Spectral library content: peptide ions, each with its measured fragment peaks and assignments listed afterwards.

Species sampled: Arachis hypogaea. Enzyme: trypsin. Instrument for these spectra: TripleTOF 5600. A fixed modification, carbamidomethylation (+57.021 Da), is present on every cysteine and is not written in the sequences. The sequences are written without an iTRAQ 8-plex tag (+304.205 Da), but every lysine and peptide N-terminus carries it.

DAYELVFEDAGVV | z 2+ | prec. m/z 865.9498
<129.10, 4> internal-GV-CO | <136.08, 3> imm(Y) |
<157.10, 3> internal-GV | <187.07, 3> internal-DA |
<201.18, 2> | <217.16, 4> y2 |
<219.15, 2> internal-VF-CO | <219.20, 2> |
<244.09, 4> internal-DAG | <245.08, 3> |
<247.15, 3> internal-VF | <249.12, 4> internal-FE-CO |
<277.12, 15> internal-FE | <298.10, 3> internal-EDA-H2O |
<315.17, 2> | <316.11, 3> internal-EDA |
<343.16, 2> | <355.12, 2> |
<373.14, 3> | <374.13, 2> |
<376.19, 2> | <392.15, 31> internal-FED |
<420.24, 14> b1 | <448.73, 8> |
<451.32, 2> | <463.18, 5> internal-FEDA |
<491.21, 4> internal-VFED | <491.26, 3> |
<491.28, 8> b2 | <520.19, 4> |
<520.21, 5> | <626.35, 3> a3 |
<654.34, 14> b3 | <755.37, 3> |
<755.40, 2> | <782.39, 2> |
<783.38, 53> b4 | <783.40, 17> |
<868.45, 3> | <868.48, 3> |
<896.46, 80> b5 | <967.51, 2> |
<967.55, 3> | <977.55, 3> |
<994.51, 2> | <994.54, 4> |
<995.53, 100> b6 | <995.56, 27> |
<996.49, 4> | <1142.60, 22> b7 |
<1142.64, 3> | <1143.62, 3> |
<1271.61, 3> | <1271.64, 10> b8 |
<1271.68, 3> | <1386.65, 3> |
<1386.67, 4> | <1386.68, 4> b9 |
<1386.70, 3> | <1386.74, 2> |
<1457.71, 2> b10 | <1457.72, 5> |
<1457.75, 2> | <1514.72, 4> b11
Conf.: 99%

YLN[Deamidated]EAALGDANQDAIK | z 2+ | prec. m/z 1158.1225
<141.10, 8> | <143.10, 5> |
<145.10, 8> | <147.11, 4> |
<201.18, 10> | <203.19, 4> |
<219.20, 8> | <221.19, 4> |
<274.19, 35> | <305.21, 12> |
<406.28, 4> | <418.30, 21> |
<440.27, 5> | <451.31, 20> y1 |
<451.35, 7> | <468.27, 10> |
<468.28, 11> b1 | <487.31, 3> |
<564.40, 7> y2 | <578.34, 11> |
<580.33, 6> | <581.34, 4> |
<581.36, 4> b2 | <581.37, 4> |
<635.33, 4> | <635.42, 10> |
<635.45, 11> | <642.32, 3> |
<692.39, 6> | <695.38, 4> |
<696.37, 8> | <696.39, 21> b3 |
<721.34, 10> | <750.45, 4> y4 |
<811.41, 5> | <811.45, 9> |
<825.42, 7> b4 | <838.44, 3> |
<839.41, 4> | <839.43, 21> |
<896.49, 8> | <967.50, 6> b6 |
<978.46, 6> | <978.51, 6> |
<992.56, 5> y6 | <1023.53, 4> |
<1052.62, 3> | <1063.63, 4> y7 |
<1064.61, 5> | <1080.59, 6> b7 |
<1081.65, 3> | <1149.05, 6> |
<1149.09, 9> | <1235.64, 6> y9 |
<1315.64, 3> | <1348.74, 7> y10 |
<1476.67, 6> | <1476.77, 13> |
<1476.79, 10> | <1477.70, 4> |
<1928.18, 12> | <2297.14, 14> |
<2314.33, 20> | <2315.22, 100> prec
Conf.: 99%

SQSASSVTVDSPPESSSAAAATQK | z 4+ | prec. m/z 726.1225
<110.07, 22> | <141.10, 25> |
<143.10, 41> | <145.10, 22> |
<147.11, 22> | <163.10, 27> |
<173.13, 35> | <201.18, 80> |
<219.19, 71> | <223.20, 24> |
<228.10, 22> | <230.11, 27> internal-TQ |
<270.14, 27> | <284.12, 25> |
<314.14, 22> | <324.16, 52> |
<357.18, 25> | <392.24, 20> b1 |
<411.19, 27> internal-SPPE | <451.32, 100> y1 |
<498.22, 22> | <502.30, 20> b2-H2O |
<520.29, 27> | <520.32, 27> |
<562.35, 34> y2-NH3 | <579.37, 51> y2 |
<589.31, 34> | <589.33, 57> b3-H2O |
<607.32, 34> b3 | <607.35, 28> |
<650.38, 32> | <656.29, 30> |
<660.35, 22> | <660.37, 22> b4-H2O |
<678.35, 22> | <678.38, 44> b4 |
<678.40, 20> | <680.41, 39> |
<680.43, 46> y3 | <699.31, 22> |
<747.40, 44> b5-H2O | <765.40, 60> b5 |
<798.38, 27> | <805.38, 29> |
<816.43, 24> | <822.47, 32> |
<822.52, 32> | <834.40, 75> |
<834.43, 75> b6-H2O | <852.41, 22> |
<852.45, 41> b6 | <853.42, 36> |
<893.53, 34> y6 | <951.50, 45> b7 |
<951.54, 22> | <1034.52, 44> |
<1034.53, 31> b8-H2O | <1034.56, 51> y8-NH3 |
<1052.52, 25> | <1052.53, 34> b8 |
<1225.69, 21> y10 | <1353.70, 30> b11 |
<1548.79, 42> | <1548.83, 66> y13
Conf.: 99%